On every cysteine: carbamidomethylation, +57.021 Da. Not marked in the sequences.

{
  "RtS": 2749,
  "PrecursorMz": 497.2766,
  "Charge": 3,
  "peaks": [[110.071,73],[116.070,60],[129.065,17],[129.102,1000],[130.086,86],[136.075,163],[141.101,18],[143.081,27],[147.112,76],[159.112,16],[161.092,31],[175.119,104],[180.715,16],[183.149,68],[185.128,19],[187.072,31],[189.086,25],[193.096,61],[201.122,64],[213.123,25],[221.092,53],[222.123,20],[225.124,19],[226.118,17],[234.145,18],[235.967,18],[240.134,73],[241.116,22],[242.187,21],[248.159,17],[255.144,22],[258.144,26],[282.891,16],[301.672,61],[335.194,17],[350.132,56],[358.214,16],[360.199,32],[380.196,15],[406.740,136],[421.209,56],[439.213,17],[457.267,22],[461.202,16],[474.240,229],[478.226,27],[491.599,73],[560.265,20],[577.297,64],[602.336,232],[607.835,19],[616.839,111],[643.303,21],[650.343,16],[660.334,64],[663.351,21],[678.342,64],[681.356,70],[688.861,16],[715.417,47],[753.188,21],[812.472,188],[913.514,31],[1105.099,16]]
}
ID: KEGYVTPIKNQGR
Certainty: very strong
Monoisotopic mass: 1488.8049 Da | Precursor error: +2.1 ppm | Source protein: Cathepsin L (TRIADDRAFT_35658, B3RS81)
Ions assigned: 136.075 (imm(Y)); 175.119 (y1); 187.072 (internal-EG); 193.096 (internal-GY-CO); 201.122 (internal-VT); 221.092 (internal-GY); 240.134 (b2-H2O); 241.116 (b2-NH3); 242.187 (internal-IK); 258.144 (b2); 301.672 (y5++); 350.132 (internal-EGY); 358.214 (y6++); 360.199 (y3); 406.740 (y7++); 421.209 (internal-GYVT); 457.267 (y8++); 461.202 (b4-NH3); 474.240 (y4); 478.226 (b4); 491.599 (precursor-NH3+++); 560.265 (b5-NH3); 577.297 (b5); 602.336 (y5); 607.835 (y11-H2O++); 616.839 (y11++); 660.334 (b6-H2O); 678.342 (b6); 681.356 (y12++); 715.417 (y6); 812.472 (y7); 913.514 (y8)

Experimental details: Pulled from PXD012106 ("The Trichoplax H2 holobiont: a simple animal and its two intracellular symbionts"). Material from Trichoplax sp. H2 was analysed. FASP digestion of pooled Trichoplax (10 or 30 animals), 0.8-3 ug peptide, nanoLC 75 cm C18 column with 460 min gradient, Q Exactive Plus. Digestion was done with trypsin. Fragmented by HCD.